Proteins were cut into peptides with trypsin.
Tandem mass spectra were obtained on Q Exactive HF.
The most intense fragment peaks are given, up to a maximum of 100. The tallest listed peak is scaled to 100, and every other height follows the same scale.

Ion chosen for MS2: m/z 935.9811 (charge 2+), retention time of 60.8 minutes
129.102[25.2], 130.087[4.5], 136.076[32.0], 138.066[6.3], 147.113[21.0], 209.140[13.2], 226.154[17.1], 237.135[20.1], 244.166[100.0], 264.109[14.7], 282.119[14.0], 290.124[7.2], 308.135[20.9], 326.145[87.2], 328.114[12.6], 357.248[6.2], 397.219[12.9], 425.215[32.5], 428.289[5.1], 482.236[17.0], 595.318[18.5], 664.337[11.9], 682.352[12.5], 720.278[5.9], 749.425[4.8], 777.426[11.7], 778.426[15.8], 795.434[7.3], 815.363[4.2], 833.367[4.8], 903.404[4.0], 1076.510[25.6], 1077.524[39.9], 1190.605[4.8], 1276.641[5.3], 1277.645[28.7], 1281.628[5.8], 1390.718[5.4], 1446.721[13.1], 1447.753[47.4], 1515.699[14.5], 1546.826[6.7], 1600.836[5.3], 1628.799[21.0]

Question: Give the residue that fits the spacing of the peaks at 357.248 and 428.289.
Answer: The spacing comes out at 71.041. That corresponds to alanine (A), residue mass 71.037.

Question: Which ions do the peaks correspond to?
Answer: 147.113 y1 +K, 244.166 y2 +P, 357.248 y3 +L, 428.289 y4 +A, 749.425 y7 +SAY, 1276.641 y12, 326.145 b3 +STH, 425.215 b4 +V, 482.236 b5 +G, 595.318 b6 +L, 682.352 b7 +S, 795.434 b8 +L, 129.102 y1-H2O, 130.087 y1-NH3, 226.154 y2-H2O, 308.135 b3-H2O, 664.337 b7-H2O, 777.426 b8-H2O, 397.219 a4, 209.140 HV-CO internal, 237.135 HV internal, 328.114 PDD internal, 136.076 Imm-Y

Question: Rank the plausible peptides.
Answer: STHVGLSLPDDSAYALPK, near certain, 99%

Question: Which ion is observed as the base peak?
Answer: It is y2 at m/z 244.166: the last 2 residues (PK), charge 1+.

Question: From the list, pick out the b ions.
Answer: b3, b4, b5, b6, b7 and b8.